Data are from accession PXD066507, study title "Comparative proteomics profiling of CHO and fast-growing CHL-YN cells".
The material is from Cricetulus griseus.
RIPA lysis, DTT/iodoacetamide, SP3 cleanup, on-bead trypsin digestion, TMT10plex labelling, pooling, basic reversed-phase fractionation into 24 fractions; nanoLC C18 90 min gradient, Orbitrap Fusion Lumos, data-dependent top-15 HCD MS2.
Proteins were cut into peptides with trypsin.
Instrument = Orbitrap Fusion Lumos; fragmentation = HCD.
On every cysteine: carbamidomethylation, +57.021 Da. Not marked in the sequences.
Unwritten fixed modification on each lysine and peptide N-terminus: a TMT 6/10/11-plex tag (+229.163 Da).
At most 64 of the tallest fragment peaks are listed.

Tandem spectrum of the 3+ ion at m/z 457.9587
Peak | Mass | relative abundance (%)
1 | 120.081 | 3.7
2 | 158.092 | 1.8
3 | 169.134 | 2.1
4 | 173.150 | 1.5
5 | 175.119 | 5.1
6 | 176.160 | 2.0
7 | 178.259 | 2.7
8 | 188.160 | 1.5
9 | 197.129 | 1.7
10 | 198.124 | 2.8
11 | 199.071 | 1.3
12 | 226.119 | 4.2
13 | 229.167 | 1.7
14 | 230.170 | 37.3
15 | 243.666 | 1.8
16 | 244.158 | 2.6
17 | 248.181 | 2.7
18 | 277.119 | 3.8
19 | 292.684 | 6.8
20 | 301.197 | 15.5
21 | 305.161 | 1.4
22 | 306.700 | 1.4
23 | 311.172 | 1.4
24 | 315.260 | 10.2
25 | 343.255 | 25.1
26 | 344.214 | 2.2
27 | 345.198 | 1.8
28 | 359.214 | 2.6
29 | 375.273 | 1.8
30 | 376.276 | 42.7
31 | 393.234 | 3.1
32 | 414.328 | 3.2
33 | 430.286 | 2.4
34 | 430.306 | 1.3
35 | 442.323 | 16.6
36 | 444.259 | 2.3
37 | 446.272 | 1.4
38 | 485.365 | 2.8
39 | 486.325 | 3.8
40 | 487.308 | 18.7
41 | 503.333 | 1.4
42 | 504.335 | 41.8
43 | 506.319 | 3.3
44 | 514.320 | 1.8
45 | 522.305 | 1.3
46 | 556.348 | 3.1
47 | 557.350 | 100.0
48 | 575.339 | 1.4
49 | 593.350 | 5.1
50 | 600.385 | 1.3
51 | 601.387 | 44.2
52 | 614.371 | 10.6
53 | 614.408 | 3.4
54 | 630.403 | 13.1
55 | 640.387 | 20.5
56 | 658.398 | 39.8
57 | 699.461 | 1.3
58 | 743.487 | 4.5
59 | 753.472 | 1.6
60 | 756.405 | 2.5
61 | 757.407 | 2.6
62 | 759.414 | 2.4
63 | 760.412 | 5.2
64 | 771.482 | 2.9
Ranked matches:
#1 LVDTLPQK (99%)
Modifications: only the fixed ones
Chemical formula: C57[13C]8H112N12[15N]2O17
Calculated mass: 1370.8539 Da
Error: +0.3 ppm
Intensity explained: 81%
Cleavages seen: 7 of 7
Protein's organism: Cricetulus griseus
Observed mass: 1370.854 Da
Stretches of unproven order: none
Peaks accounted for: internal PQ-CO at 198.124, internal PQ at 226.119, tag ion at 230.170, y2-NH3++ at 244.158, y3-NH3++ at 292.684, y3++ at 301.197, a1 at 315.260, b1 at 343.255, y1 at 376.276, a2 at 414.328, b2 at 442.323, y2-H2O at 486.325, y2-NH3 at 487.308, y2 at 504.335, b3 at 557.350, y3 at 601.387, a4 at 630.403, b4-H2O at 640.387, b4 at 658.398, a5 at 743.487, b5-H2O at 753.472, b5 at 771.482